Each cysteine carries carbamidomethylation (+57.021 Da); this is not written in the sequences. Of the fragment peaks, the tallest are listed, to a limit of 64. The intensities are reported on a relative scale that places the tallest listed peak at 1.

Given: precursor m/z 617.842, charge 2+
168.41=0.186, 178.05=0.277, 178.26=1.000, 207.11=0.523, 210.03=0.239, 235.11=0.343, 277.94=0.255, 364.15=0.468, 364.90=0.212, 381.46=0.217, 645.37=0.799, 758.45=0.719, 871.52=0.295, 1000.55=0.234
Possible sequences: {"AYEILGTSKPR": "90%"}
Molecular formula: C55H91N15O17; Calculated monoisotopic mass: 1233.6717 Da; Matched intensity: 49%; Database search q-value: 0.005; From protein: LD23875p (Dmel\CG10565, Q9VP77); Residues: 131-141
Labelled peaks: [(207.11, "a2"), (235.11, "b2"), (364.15, "b3"), (645.37, "y6"), (758.45, "y7")]

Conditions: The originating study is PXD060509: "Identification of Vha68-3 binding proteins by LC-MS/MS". The sample analysed here came from Drosophila melanogaster. The study identifies proteins that bind Vha68-3 in Drosophila S2 cells. HA-tagged Vha68-3 was expressed and immunoprecipitated with anti-HA beads, and bound proteins were identified by label-free LC-MS/MS and compared with a control immunoprecipitation. Conditions of this sample: strain: S2 cell line; material: cells; extract: anti-HA immunoprecipitate, in-gel digest. Cleavage enzyme: trypsin. The measurements were made on Orbitrap Fusion Lumos. Fragments with a clear isotope pattern were recalculated as singly charged ions.